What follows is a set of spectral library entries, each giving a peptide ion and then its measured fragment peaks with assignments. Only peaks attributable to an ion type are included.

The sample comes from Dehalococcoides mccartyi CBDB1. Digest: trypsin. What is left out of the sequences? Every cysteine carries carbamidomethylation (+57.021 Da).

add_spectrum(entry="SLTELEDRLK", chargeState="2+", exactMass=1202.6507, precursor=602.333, mz=[147.113, 173.129, 201.124, 231.097, 302.170, 413.204, 416.298, 493.268, 502.275, 531.324, 558.818, 593.328, 660.368, 773.454, 902.496, 1003.545], height=[13.5, 94.3, 44.5, 14.4, 10.8, 19.4, 21.4, 17.3, 100.0, 13.6, 11.3, 56.5, 40.0, 50.4, 50.4, 99.6], annotation=["y1", "a2", "b2", "int TE", "b3", "b4-18", "y3", "y8-18(2+)", "y8(2+)", "y4", "y9(2+)", "p-18(2+)", "y5", "y6", "y7", "y8"])
Confidence: high